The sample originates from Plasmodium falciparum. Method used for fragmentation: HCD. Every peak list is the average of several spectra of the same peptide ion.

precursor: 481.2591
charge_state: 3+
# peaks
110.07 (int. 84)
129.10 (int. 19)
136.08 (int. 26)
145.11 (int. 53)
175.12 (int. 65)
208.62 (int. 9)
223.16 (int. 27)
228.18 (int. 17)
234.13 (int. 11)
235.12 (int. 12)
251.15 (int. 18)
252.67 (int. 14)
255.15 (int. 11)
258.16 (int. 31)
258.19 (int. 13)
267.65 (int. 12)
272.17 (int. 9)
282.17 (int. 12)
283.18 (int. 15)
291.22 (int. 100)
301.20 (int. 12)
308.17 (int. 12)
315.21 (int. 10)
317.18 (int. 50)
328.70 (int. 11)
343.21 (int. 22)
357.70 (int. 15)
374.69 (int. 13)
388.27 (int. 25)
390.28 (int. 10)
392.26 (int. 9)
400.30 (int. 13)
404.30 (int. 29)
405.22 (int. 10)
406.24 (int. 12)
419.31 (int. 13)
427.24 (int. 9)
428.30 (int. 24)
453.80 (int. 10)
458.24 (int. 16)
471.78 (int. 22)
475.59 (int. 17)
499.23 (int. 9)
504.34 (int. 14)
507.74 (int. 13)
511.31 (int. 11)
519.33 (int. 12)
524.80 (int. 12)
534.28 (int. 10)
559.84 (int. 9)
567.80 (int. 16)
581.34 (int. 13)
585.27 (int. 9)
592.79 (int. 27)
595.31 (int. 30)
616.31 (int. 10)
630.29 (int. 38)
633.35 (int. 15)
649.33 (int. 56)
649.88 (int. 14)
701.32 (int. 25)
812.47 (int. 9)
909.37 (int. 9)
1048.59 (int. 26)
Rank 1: (+144.10)-LGIHEDSTNRR (confidence 0.99)
Chemical formula: C56[13C]3H100N21[15N]O20 | Theoretical neutral mass: 1440.7555 Da | Share of listed intensity explained: 35%
Identified fragments: 110.07 H immonium, 145.11 cleaved tag, 175.12 y1, 258.19 b1, 283.18 b4^2+, 308.17 y5-H2O^2+, 315.21 b2, 317.18 y5^2+, 374.69 y6^2+, 400.30 a3, 405.22 b6^2+, 428.30 b3, 475.59 precursor-NH3^3+, 499.23 y8-NH3^2+, 507.74 y8^2+, 592.79 y10^2+, 616.31 y5-NH3, 633.35 y5